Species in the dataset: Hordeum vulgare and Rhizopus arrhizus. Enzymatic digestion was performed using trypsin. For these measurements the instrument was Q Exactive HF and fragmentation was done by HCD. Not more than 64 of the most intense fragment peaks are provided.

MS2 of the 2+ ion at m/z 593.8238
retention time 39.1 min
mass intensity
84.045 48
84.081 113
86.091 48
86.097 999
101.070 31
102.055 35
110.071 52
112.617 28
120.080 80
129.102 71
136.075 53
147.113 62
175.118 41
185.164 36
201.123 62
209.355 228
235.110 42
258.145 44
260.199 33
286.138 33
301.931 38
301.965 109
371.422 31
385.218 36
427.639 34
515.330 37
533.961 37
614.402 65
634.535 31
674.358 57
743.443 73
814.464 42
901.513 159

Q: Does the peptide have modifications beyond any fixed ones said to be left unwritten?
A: No modification to report.

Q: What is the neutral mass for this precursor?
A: 1185.633 Da [(m/z − 1.00728) × 2].

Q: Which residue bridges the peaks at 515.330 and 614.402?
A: Peak-to-peak difference 99.072; matches valine (V), residue mass 99.068.

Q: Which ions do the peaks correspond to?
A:
ion	m/z
y1	175.118
y4	515.330
y5	614.402
y6	743.443
y7	814.464
y8	901.513
b3	286.138
y3-NH3	385.218
a3	258.145
int. IS	201.123
E-H2O immonium	84.045
L/I immonium	86.097
E immonium	102.055

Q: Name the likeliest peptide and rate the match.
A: DGISAEVINLR
Assignment confidence: very strong

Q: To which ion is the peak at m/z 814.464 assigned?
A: m/z 814.464 is labelled y7, which refers to the last 7 residues (AEVINLR), charge 1+.

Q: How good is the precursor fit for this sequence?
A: From the calculated m/z, 593.8250, an error of -1.9 ppm follows.

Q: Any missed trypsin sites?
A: None.